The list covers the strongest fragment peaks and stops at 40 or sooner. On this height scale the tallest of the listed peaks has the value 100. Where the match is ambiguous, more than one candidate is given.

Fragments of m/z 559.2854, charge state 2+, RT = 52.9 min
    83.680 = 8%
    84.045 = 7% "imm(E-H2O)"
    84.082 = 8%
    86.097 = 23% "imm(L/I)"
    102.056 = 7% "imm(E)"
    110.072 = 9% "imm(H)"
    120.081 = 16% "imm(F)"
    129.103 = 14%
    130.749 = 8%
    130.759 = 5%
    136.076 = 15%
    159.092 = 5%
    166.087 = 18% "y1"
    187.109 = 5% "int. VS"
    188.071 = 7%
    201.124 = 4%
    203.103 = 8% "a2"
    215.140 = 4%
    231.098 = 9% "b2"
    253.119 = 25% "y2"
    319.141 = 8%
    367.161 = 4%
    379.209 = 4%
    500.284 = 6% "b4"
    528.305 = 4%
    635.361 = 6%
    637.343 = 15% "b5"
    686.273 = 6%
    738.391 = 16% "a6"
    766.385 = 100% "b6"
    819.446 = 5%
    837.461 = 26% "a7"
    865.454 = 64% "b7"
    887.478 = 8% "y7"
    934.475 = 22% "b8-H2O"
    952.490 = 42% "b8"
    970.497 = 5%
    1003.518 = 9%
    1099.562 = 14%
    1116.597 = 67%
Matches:
* TEIRHEVSF [confident, 99%]
Calculated monoisotopic mass: 1116.5564 Da | Mass error: -0.1 ppm | From protein: Zinc finger MYM-type protein 2 (ZMYM2, Q9UBW7) | Taxon: Homo sapiens | Observed mass: 1116.556 Da

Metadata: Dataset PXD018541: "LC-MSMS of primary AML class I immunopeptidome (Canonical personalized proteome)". This sample is of Homo sapiens origin. The sample: material: xenograft tumor from NSG mouse; clinical group: acute myeloid leukemia; extract: MHC class I peptides. Digestion protocol: none (no protease). Recorded on Q Exactive HF.